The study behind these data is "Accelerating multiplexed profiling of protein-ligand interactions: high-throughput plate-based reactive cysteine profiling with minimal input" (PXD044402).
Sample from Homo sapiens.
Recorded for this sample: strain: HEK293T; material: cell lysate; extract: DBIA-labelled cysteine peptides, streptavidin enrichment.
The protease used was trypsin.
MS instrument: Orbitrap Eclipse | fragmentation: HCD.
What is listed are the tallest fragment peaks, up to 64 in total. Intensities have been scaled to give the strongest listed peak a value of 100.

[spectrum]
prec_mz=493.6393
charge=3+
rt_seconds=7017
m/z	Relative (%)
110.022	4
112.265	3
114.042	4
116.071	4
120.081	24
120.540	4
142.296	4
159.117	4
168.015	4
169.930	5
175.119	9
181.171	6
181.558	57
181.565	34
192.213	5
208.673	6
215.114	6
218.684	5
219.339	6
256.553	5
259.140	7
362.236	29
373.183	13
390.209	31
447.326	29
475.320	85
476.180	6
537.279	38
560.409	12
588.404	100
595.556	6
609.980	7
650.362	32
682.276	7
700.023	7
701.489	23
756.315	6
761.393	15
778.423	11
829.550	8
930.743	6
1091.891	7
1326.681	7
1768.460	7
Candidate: (tmtpro)-GILLQLFGGTR
P(correct): 0.99
Competing matches: none in contention
Mods: a TMTpro tag on the N-terminus; Chemical formula: C62[13C]7H116N16[15N]2O17; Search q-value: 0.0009; Source protein: DNA replication licensing factor MCM4 (MCM4, P33991); Taxon: Homo sapiens; Neutral mass: 1477.896 Da
Peak labels:
175.119 → y_1
390.209 → y_4
537.279 → y_5
650.362 → y_6
778.423 → y_7
362.236 → b_1
475.320 → b_2
588.404 → b_3
701.489 → b_4
829.550 → b_5
259.140 → y_2-NH3
373.183 → y_4-NH3
761.393 → y_7-NH3
447.326 → a_2
560.409 → a_3
120.081 → immonium F